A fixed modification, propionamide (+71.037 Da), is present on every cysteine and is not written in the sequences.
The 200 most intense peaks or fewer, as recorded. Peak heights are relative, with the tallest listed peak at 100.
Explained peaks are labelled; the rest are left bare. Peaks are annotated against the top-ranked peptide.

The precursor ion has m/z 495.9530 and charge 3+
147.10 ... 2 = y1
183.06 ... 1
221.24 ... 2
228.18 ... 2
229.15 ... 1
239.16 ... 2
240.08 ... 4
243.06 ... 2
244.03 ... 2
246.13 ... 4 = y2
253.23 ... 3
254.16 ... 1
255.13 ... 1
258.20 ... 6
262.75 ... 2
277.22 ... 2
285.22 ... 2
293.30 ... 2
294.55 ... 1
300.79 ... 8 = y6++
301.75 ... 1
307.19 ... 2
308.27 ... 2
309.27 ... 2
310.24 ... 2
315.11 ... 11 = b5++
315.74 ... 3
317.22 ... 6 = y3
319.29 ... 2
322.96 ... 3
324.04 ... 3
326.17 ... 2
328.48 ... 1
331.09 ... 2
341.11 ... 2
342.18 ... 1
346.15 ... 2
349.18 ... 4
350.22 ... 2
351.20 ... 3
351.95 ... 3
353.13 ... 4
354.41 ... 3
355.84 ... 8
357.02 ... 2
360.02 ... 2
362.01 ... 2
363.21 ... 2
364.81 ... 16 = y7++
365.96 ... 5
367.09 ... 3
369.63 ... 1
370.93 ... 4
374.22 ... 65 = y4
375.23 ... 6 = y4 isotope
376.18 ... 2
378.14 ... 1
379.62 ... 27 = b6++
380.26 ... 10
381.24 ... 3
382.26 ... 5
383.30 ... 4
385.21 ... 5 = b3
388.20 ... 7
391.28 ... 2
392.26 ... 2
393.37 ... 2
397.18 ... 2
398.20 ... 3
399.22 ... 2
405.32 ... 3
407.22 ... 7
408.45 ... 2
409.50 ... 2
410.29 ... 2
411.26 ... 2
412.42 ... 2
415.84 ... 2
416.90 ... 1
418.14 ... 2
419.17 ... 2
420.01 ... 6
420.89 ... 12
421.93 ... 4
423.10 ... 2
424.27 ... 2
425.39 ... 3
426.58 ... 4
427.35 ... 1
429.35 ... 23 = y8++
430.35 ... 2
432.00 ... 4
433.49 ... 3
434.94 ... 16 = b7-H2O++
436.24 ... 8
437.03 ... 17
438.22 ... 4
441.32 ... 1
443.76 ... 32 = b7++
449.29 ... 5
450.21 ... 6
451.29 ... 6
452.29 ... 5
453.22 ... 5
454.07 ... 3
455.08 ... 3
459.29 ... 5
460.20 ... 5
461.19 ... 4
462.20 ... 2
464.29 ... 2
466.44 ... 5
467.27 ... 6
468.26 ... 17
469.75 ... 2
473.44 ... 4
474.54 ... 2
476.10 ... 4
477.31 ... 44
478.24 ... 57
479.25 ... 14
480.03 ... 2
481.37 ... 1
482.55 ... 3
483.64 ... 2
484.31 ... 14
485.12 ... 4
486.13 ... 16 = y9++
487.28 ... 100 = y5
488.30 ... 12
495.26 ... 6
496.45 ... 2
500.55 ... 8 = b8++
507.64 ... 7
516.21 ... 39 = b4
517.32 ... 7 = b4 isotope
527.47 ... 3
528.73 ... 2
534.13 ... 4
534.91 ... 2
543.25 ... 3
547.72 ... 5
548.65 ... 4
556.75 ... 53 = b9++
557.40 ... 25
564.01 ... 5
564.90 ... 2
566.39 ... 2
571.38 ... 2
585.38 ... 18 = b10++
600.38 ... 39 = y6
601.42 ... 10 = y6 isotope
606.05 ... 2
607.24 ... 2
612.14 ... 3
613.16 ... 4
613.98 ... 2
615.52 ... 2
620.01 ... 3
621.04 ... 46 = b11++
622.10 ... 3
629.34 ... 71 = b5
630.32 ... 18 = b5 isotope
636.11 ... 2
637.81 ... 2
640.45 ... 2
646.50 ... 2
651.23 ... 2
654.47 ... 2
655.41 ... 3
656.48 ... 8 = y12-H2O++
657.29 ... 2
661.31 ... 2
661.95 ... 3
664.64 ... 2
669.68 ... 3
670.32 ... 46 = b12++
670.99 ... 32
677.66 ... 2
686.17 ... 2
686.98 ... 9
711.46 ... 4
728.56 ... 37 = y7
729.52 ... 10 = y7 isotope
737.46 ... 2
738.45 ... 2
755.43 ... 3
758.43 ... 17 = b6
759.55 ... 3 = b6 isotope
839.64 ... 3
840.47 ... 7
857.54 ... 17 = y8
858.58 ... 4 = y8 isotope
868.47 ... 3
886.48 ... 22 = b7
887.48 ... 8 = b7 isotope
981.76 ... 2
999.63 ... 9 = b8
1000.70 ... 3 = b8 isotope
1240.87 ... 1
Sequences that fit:
* RLDMIEQLLGAVK (confident)
Formula: C65H116N18O19S
Precursor mass error: -0.9 ppm
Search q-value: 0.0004
Precursor neutral mass: 1484.837 Da
Order not shown by the fragments: R1-D3

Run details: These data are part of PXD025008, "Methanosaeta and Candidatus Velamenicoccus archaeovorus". Conditions of this sample: run type: fraction series; organism: Methanosaeta and Candidatus Velamenicoccus archaeovorus (enrichment culture); material: cells; medium: methanogenic medium with limonene as carbon source; fraction: gel slice 01. Proteins were subjected to digestion with trypsin. Spectra were acquired by CID fragmentation; the instrument was LTQ Orbitrap Velos. The fragment scans are low resolution (about ±0.5 m/z).